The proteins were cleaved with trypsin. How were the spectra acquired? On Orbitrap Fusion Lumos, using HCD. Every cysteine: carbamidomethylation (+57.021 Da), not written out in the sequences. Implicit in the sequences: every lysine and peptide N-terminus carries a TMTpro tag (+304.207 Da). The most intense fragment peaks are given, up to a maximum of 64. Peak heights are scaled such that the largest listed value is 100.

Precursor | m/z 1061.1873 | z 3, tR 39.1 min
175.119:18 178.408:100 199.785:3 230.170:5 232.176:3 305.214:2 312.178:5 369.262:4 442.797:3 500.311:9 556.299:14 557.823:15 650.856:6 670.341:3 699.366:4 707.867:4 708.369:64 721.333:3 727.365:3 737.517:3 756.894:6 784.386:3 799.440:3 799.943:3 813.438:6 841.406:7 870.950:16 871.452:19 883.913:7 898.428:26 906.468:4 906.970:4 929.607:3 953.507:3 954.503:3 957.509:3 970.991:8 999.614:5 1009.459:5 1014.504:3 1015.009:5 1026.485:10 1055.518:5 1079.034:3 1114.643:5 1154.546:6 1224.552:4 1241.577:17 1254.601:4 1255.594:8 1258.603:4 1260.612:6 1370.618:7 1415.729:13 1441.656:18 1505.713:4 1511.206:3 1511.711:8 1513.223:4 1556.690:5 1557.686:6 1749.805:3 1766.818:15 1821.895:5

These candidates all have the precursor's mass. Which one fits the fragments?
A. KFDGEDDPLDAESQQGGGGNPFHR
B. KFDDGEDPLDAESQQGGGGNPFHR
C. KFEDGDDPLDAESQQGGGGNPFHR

B
The b and y ion matches total 31 for A, 33 for B and 29 for C.

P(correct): 99%
Fragment annotation: 175.119: y1, 312.178: y2, 556.299: y4, 670.341: y5, 727.365: y6, 784.386: y7, 841.406: y8, 898.428: y9, 1026.485: y10, 1154.546: y11, 1241.577: y12, 1370.618: y13, 1441.656: y14, 721.333: y14^2, 1556.690: y15, 1766.818: y17, 883.913: y17^2, 737.517: b1, 369.262: b1^2, 442.797: b2^2, 999.614: b3, 500.311: b3^2, 1114.643: b4, 557.823: b4^2, 650.856: b6^2, 1415.729: b7, 708.369: b7^2, 756.894: b8^2, 813.438: b9^2, 870.950: b10^2, 906.468: b11^2, 970.991: b12^2, 1014.504: b13^2, 1009.459: y10-NH3, 1224.552: y12-NH3, 1749.805: y17-NH3, 699.366: b7-H2O^2, 1055.518: precursor-NH3^3, 305.214: whole tag, 871.452: b10^2+i, 906.970: b11^2+i, 1015.009: b13^2+i, 1557.686: y15+i